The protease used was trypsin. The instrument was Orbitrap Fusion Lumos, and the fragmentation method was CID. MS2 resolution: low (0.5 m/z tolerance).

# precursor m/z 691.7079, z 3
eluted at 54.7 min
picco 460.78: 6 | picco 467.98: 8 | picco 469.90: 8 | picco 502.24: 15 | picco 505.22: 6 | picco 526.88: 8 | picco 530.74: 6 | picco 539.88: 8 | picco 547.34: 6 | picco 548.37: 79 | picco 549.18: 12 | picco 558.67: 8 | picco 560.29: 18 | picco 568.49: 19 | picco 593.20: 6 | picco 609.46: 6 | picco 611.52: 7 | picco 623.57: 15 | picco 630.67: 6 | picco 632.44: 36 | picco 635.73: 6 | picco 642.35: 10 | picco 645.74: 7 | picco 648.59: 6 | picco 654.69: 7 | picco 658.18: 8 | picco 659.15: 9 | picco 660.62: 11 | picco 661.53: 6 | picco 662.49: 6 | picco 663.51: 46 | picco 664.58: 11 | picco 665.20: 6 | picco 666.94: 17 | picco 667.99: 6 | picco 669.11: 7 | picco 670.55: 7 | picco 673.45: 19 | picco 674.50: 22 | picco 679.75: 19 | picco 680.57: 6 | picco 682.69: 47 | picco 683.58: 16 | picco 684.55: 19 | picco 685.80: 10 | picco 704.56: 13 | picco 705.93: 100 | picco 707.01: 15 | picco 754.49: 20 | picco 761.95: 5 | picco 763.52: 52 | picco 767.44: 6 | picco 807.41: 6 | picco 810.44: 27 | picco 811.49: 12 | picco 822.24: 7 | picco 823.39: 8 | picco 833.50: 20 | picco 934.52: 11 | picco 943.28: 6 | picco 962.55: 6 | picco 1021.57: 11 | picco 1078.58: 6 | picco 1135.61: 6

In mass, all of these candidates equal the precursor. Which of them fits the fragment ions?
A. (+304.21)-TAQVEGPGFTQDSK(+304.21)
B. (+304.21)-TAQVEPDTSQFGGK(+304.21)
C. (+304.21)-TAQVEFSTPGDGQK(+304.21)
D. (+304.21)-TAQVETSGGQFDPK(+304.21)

D. Count of matched b and y ions: 3 for A, 3 for B, 4 for C and 12 for D.

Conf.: confident, 99%
Annotation: {"467.98": "b6 2+", "469.90": "y5 2+", "526.88": "y7 2+", "539.88": "b8 2+", "548.37": "y2", "549.18": "y2 iso1", "568.49": "b9 2+", "623.57": "b10-H2O 2+", "632.44": "b10 2+", "663.51": "y3", "664.58": "y3 iso1", "704.56": "b4", "705.93": "b11 2+", "754.49": "b12-H2O 2+", "763.52": "b12 2+", "810.44": "y4", "811.49": "y4 iso1", "833.50": "b5", "934.52": "b6", "1021.57": "b7", "1078.58": "b8", "1135.61": "b9"}